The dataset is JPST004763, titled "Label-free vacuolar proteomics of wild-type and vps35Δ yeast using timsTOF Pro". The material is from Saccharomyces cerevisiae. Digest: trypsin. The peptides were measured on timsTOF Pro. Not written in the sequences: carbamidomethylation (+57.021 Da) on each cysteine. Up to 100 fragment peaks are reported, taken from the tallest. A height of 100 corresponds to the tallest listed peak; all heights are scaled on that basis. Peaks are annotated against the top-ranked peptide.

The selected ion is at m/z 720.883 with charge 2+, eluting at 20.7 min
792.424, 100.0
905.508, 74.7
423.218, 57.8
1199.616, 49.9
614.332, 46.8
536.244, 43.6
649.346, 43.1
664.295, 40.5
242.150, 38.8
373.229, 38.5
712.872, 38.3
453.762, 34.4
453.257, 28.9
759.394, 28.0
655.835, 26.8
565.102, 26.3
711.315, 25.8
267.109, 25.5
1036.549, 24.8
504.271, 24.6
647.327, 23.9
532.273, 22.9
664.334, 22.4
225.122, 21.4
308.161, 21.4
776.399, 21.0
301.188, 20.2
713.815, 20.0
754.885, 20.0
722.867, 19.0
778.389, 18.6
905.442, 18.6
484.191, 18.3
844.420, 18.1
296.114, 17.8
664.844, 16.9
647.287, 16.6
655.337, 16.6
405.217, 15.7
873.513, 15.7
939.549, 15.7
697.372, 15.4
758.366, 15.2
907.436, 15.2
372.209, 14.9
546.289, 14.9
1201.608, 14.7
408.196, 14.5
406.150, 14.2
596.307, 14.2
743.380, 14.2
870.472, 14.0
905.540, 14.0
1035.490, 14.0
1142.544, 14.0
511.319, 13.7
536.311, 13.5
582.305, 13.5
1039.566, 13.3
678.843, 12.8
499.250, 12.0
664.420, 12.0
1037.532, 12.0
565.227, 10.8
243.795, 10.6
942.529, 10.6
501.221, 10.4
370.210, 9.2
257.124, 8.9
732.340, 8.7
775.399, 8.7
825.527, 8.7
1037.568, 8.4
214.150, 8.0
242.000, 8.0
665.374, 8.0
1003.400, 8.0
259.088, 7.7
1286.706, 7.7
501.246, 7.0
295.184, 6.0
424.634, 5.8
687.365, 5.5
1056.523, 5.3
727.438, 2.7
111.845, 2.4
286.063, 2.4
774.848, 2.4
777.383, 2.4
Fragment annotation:
- y3+, 423.22
- y4+, 536.31
- y6+, 792.42
- y7+, 905.51
- y7++, 453.26
- y8+, 1036.55
- y9+, 1199.62
- y10++, 664.33
- b2+, 242.15
- b3+, 405.22
- b4+, 536.24
- b5+, 649.35
- b6+, 777.38
- b7+, 905.44
- y5-NH3+, 647.33
- y6-NH3+, 775.40
- y10-H2O++, 655.34
- y10-NH3++, 655.84
- b2-NH3+, 225.12
- b6-H2O+, 759.39
- int LQQ, 370.21
- int YML, 408.20
- int QQLE, 499.25
- int MLQQ, 501.25
Hits:
1. IQYMLQQLEFK: 99%
Mods: none | Elemental formula: C67H105N15O18S | Theoretical neutral mass: 1439.7483 Da | Share of listed intensity explained: 41% | Source protein: Protein kinase C-like 1 (PKC1, P24583) | Organism: Saccharomyces cerevisiae